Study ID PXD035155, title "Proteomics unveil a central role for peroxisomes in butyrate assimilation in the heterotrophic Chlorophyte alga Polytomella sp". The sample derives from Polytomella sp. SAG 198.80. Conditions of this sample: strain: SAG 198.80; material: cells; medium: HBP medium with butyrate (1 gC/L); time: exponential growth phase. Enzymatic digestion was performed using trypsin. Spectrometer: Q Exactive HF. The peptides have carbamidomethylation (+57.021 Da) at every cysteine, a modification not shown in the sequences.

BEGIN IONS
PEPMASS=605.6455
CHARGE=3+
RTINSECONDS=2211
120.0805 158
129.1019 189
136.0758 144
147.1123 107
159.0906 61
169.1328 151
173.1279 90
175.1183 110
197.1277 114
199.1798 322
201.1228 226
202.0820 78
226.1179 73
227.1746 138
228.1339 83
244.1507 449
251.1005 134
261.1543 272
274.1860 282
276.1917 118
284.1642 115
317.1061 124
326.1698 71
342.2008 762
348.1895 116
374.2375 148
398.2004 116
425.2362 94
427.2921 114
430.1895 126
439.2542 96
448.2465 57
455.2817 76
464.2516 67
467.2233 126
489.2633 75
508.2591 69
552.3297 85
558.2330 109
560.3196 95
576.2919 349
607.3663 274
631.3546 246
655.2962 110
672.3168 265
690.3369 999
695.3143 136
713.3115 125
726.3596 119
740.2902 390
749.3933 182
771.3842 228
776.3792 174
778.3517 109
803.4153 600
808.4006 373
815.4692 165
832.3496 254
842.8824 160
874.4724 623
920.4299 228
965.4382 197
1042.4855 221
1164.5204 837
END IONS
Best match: LIDIPVSNCLNSDINK
Certainty: confident, 99%
Modified residues: only the fixed ones; Formula: C77H131N21O27S; Error: -5.4 ppm; Share of listed intensity explained: 45%; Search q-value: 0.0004; Observed mass: 1813.915 Da; Residues the ladder does not order: S7-C9
Peak annotations: y1-H2O (129.1019); y1 (147.1123); a2 (199.1798); b2 (227.1746); y2 (261.1543); internal-NSD (317.1061); internal-DIP (326.1698); b3 (342.2008); y3 (374.2375); internal-PVSN (398.2004); internal-DIPV (425.2362); internal-LNSD (430.1895); internal-IDIP (439.2542); b4 (455.2817); y4 (489.2633); b5 (552.3297); internal-PVSNC (558.2330); y5 (576.2919); y12-NH3^2 (672.3168); y6 (690.3369); y7 (803.4153); y10 (1164.5204)